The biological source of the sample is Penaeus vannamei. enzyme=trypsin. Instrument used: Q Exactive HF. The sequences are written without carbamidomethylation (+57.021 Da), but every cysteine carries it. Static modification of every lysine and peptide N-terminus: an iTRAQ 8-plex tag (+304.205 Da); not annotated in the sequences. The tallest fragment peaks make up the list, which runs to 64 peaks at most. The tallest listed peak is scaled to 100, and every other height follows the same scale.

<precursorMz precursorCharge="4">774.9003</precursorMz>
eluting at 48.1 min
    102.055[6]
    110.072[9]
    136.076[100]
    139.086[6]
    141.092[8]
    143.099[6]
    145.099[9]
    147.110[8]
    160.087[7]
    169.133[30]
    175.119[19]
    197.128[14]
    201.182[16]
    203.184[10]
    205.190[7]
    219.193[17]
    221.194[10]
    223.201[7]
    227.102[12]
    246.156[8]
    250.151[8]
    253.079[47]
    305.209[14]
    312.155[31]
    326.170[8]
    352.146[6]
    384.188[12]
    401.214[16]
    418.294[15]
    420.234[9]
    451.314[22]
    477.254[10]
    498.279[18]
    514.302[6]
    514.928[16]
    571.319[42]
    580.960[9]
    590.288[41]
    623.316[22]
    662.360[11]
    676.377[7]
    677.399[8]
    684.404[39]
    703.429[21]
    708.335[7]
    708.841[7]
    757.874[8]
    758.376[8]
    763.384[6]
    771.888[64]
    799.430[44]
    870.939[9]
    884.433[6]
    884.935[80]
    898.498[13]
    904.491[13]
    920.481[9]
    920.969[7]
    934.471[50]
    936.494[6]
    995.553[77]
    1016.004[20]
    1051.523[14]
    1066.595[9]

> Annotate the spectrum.
175.119 y_1
401.214 y_3
514.302 y_4
571.319 y_5
684.404 y_6
799.430 y_7
898.498 y_8
995.553 y_9
498.279 y_9²⁺
1066.595 y_10
418.294 b_1
676.377 b_3
904.491 b_5
771.888 b_10²⁺
514.928 b_10³⁺
884.935 b_12²⁺
590.288 b_12³⁺
934.471 b_13²⁺
623.316 b_13³⁺
1016.004 b_14²⁺
1051.523 b_15²⁺
384.188 y_3-NH3
169.133 internal PV-CO
197.128 internal PV
227.102 internal PE
312.155 internal PVD
326.170 internal PEV
102.055 imm E
110.072 imm H
136.076 imm Y

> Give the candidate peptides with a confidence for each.
LEELDHTREDPEVYAPVDIGLPER (0.99)

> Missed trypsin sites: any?
After R8; 1 in total.

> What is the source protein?
Large ribosomal subunit protein mL38 (C7M84_001677, A0A3R7QVD3), residues 907 to 930.

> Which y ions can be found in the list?
y1, y3, y4, y5, y6, y7, y8, y9 and y10.